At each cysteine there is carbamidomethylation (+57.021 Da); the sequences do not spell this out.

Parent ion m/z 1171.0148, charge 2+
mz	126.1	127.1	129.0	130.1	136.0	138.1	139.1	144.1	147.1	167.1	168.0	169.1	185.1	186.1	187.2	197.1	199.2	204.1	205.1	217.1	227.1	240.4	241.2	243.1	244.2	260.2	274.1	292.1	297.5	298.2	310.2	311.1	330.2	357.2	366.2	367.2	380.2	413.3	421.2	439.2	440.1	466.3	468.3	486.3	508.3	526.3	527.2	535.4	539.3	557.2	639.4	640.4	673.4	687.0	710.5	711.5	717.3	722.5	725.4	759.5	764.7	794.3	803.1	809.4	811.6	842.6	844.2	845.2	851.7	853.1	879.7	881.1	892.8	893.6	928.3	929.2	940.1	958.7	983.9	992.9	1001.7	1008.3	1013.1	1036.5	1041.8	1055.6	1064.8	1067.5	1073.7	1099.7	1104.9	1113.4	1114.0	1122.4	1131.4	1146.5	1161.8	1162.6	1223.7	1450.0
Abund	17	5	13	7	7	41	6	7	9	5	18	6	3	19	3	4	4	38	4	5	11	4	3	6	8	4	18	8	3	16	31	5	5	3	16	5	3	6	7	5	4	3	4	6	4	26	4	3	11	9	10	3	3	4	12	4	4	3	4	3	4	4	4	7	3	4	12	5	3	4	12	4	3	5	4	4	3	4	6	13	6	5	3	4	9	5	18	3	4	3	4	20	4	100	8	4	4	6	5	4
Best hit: DGSPEAPAS[Phospho]PEREEVALSEYK [99%]
Modifications: phosphorylation on S9 | Formula: C96H150N25O41P | Monoisotopic mass: 2340.0159 Da | Precursor mass error: -0.3 ppm | Matched intensity: 44% | Bonds covered: 14 of 20 | Protein: Microtubule-associated protein 2 (MAP2, P11137) | Protein positions: 1345-1365 | Taxon: Homo sapiens | Measured neutral mass: 2340.015 Da | Residues the ladder does not order: G2-S3, P7-A8, S9-E11, E13-V15
Fragment annotation: 1122.4 [precursor-H3PO4 2+]; 310.2 [y2]; 526.3 [y4]; 1113.4 [y20 2+]; 1064.8 [y20-H3PO4 2+]; 129.0 [y1-H2O]; 992.9 [y17 2+ or y18-H3PO4 2+]; 844.2 [y15-H3PO4 2+ or y14 2+]; 710.5 [y6]; 879.7 [y16-H3PO4 2+]; 539.3 [b6-H2O]; 639.4 [y5]; 1041.8 [y18 2+]; 557.2 [b6]; 147.1 [y1]; 421.2 [y3-H2O]; 136.0 [imm. Y]; 486.3 [b5]; 439.2 [y3]; 1223.7 [y10]; 508.3 [y4-H2O]; 527.2 [y4 iso1]; 711.5 [y6 iso1]; 794.3 [b9-H3PO4]; 725.4 [b8]; 260.2 [b3]; 468.3 [b5-H2O]; 640.4 [y5 iso1]; 1067.5 [y9]; 357.2 [b4]

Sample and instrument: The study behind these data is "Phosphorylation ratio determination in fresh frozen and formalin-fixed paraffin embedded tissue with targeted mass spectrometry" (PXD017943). The material is from Homo sapiens. Conditions of this sample: material: fresh frozen brain tissue; clinical group: normal brain. Data were collected on Orbitrap Fusion Lumos. Fragment m/z values are accurate only to about 0.5.